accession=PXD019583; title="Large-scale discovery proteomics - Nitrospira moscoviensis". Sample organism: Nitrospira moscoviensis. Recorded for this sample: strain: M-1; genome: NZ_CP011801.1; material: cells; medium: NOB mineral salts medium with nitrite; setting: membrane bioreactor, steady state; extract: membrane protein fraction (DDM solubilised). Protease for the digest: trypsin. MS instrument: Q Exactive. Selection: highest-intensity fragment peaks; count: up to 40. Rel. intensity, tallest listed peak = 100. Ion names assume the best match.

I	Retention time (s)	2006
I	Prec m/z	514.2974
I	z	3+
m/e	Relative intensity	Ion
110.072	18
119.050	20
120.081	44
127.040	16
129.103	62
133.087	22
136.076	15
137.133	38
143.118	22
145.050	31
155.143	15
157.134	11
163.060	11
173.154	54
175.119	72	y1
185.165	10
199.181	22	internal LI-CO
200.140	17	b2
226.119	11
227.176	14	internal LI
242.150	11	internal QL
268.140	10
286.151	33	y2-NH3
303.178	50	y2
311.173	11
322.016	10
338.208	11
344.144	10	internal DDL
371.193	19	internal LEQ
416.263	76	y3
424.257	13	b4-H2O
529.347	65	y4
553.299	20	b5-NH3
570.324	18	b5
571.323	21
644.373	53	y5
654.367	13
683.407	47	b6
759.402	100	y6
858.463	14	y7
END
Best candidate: AKLEQLVDDLIQR (confidence 98%)
Chemical formula: C67H117N19O22
Calculated monoisotopic mass: 1539.8621 Da
Error: +5.4 ppm
Matched intensity: 58%
Backbone bonds with an ion: 9 of 12
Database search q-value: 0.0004
Measured neutral mass: 1539.870 Da